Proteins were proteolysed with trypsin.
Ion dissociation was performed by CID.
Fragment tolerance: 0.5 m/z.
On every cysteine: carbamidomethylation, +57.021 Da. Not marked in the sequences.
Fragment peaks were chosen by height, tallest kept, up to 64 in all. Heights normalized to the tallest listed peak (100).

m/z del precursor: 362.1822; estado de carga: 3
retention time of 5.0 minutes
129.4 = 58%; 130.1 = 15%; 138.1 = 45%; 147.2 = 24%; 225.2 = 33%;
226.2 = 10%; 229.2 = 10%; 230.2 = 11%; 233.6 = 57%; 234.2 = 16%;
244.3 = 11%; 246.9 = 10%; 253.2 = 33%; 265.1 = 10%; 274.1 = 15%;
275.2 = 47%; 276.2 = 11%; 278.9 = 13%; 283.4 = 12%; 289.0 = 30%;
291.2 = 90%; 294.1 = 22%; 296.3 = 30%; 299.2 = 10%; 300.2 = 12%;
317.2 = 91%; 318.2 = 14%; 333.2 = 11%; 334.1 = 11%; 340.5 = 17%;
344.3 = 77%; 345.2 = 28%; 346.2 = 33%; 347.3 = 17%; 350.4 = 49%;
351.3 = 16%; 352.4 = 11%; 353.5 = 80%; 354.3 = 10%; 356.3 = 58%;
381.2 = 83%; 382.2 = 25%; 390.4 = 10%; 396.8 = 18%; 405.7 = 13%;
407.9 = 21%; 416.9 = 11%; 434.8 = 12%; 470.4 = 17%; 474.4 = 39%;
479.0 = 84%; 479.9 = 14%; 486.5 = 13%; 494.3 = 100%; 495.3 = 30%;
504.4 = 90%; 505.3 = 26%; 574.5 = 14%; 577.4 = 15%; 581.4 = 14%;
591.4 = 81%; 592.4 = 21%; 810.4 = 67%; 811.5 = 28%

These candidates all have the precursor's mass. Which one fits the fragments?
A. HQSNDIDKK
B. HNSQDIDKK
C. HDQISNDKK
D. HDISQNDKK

Option C, HDQISNDKK. Ion matches (b and y): 10 for A, 10 for B, 17 for C and 13 for D.

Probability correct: 0.90
Interpreted peaks:
- b4, 494.3
- b5^2+, 291.2
- y4, 504.4
- b3, 381.2
- y5, 591.4
- b7, 810.4
- precursor-H2O^3+, 356.3
- y2, 275.2
- y2^2+, 138.1
- y8^2+, 474.4
- b2, 253.2
- a2, 225.2
- b4 isotope, 495.3
- y5^2+, 296.3
- b7 isotope, 811.5
- y4 isotope, 505.3
- b3 isotope, 382.2
- y1, 147.2
- y5 isotope, 592.4
- b7-H2O^2+, 396.8
- y1-NH3, 130.1
- b5, 581.4
- b7^2+, 405.7
- y7^2+, 416.9
- y3, 390.4